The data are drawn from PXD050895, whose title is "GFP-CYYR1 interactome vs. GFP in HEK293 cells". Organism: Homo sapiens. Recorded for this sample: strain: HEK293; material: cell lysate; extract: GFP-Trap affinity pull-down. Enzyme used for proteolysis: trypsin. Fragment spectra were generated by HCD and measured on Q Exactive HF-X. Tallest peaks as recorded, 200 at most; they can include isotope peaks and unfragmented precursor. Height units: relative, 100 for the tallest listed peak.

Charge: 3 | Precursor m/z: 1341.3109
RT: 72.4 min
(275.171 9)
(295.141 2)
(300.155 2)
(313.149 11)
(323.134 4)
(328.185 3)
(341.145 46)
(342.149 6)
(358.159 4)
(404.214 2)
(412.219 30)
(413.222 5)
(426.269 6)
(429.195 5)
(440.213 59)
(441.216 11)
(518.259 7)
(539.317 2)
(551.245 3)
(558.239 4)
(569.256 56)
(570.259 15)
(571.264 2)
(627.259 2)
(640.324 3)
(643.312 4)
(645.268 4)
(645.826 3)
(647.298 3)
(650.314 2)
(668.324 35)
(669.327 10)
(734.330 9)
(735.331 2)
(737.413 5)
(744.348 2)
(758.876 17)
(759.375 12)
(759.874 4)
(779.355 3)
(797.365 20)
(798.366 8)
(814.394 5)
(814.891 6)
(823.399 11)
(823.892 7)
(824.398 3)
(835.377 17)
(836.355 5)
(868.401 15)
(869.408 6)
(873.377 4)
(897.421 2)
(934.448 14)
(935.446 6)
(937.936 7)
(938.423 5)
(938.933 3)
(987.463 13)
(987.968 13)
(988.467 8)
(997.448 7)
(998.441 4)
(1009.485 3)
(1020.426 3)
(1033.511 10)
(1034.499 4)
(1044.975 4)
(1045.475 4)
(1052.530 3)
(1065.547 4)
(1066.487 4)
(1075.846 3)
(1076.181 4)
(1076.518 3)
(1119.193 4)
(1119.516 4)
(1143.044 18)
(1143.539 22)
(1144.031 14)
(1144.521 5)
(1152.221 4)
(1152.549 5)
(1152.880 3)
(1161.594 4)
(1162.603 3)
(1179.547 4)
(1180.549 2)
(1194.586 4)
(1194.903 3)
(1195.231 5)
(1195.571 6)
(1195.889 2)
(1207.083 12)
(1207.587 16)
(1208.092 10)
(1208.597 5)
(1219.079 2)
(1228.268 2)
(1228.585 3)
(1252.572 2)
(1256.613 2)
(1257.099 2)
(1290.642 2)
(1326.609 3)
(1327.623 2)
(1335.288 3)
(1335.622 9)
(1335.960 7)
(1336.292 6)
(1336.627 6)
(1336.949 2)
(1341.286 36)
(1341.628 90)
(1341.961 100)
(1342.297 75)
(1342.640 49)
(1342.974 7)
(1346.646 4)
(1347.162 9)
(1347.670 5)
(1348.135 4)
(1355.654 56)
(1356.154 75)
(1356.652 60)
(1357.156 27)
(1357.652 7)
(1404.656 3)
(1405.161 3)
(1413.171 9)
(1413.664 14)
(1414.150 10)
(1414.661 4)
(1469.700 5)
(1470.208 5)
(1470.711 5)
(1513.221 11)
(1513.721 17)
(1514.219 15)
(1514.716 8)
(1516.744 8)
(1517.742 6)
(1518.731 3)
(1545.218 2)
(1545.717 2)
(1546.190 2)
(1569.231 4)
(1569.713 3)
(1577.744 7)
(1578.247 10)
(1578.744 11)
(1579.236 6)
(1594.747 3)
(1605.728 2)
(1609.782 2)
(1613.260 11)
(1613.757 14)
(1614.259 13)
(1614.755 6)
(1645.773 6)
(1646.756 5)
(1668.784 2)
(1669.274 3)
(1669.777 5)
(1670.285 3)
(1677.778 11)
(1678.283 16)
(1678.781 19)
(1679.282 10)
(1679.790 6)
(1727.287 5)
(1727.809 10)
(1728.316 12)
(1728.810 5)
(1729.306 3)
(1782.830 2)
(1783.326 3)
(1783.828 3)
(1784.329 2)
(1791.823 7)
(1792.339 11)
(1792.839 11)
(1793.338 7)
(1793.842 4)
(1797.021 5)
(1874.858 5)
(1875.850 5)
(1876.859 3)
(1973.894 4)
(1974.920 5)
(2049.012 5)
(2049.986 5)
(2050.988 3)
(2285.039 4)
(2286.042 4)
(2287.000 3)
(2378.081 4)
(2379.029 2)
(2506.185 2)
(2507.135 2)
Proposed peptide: (pyro)-QGTAVEVEAESLDPTVKPVDVGGDEPEEKVVTSENEAGK
Probability: 0.99
Other candidates: none in contention
Modifications: cyclisation to pyroglutamate on the N-terminus
Calculated monoisotopic mass: 4020.9175 Da
Intensity explained: 68%
Backbone bonds with an ion: 28 of 38
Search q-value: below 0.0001
Ion assignments:
275.171  y3+
404.214  y4+
518.259  y5+
647.298  y6+
734.330  y7+
835.377  y8+
934.448  y9+
1033.511  y10+
1161.594  y11+
1290.642  y12+
645.826  y12++
1516.744  y14+
758.876  y14++
1645.773  y15+
823.399  y15++
1874.858  y18+
937.936  y18++
1973.894  y19+
987.463  y19++
1044.975  y20++
2285.039  y22+
1143.044  y22++
1207.083  y23++
1256.613  y24++
1355.654  y26++
1413.171  y27++
1469.700  y28++
1513.221  y29++
1577.744  y30++
1613.260  y31++
1677.778  y32++
1791.823  y34++
341.145  b4+
440.213  b5+
569.256  b6+
668.324  b7+
797.365  b8+
868.401  b9+
997.448  b10+
1609.782  b16+
2049.012  b20+
2506.185  b25+
814.394  y15-H2O++
814.891  y15-NH3++
1346.646  y26-H2O++
1347.162  y26-NH3++
1404.656  y27-NH3++
1569.231  y30-NH3++
1668.784  y32-H2O++
1782.830  y34-H2O++
323.134  b4-H2O+
551.245  b6-H2O+
650.314  b7-H2O+
779.355  b8-H2O+
1066.487  b11-H2O+
1179.547  b12-H2O+
1065.547  b21-H2O++
313.149  a4+
412.219  a5+
640.324  a7+
1335.288  precursor-H2O+++
1335.622  precursor-NH3+++
300.155  int. AVE
328.185  int. VEV
358.159  int. EVE
426.269  int. PTVK
429.195  int. EVEA
342.149  b4+ M+1
413.222  a5+ M+1
441.216  b5+ M+1
570.259  b6+ M+1
571.264  b6+ M+2
669.327  b7+ M+1
735.331  y7+ M+1
759.375  y14++ M+1
759.874  y14++ M+2
798.366  b8+ M+1
869.408  b9+ M+1
935.446  y9+ M+1
987.968  y19++ M+1
988.467  y19++ M+2
1045.475  y20++ M+1
1143.539  y22++ M+1
1144.031  y22++ M+2
1162.603  y11+ M+1
1180.549  b12-H2O+ M+1
1207.587  y23++ M+1
1208.092  y23++ M+2
1208.597  y23++ M+3
1335.960  precursor-NH3+++ M+1
1336.292  precursor-NH3+++ M+2
1336.627  precursor-NH3+++ M+3
1347.670  y26-NH3++ M+1
1356.154  y26++ M+1
1356.652  y26++ M+2
1357.156  y26++ M+3
1405.161  y27-NH3++ M+1
1413.664  y27++ M+1
1470.208  y28++ M+1
1470.711  y28++ M+2
1513.721  y29++ M+1
1514.219  y29++ M+2
1514.716  y29++ M+3
1517.742  y14+ M+1
1578.247  y30++ M+1
1578.744  y30++ M+2
1579.236  y30++ M+3
1613.757  y31++ M+1
1614.259  y31++ M+2
1614.755  y31++ M+3
1669.274  y32-H2O++ M+1
1669.777  y32-H2O++ M+2
1670.285  y32-H2O++ M+3
1678.283  y32++ M+1
1678.781  y32++ M+2
1679.282  y32++ M+3
1783.326  y34-H2O++ M+1
1783.828  y34-H2O++ M+2
1784.329  y34-H2O++ M+3
1792.339  y34++ M+1
1792.839  y34++ M+2
1793.338  y34++ M+3
1875.850  y18+ M+1
1876.859  y18+ M+2
2286.042  y22+ M+1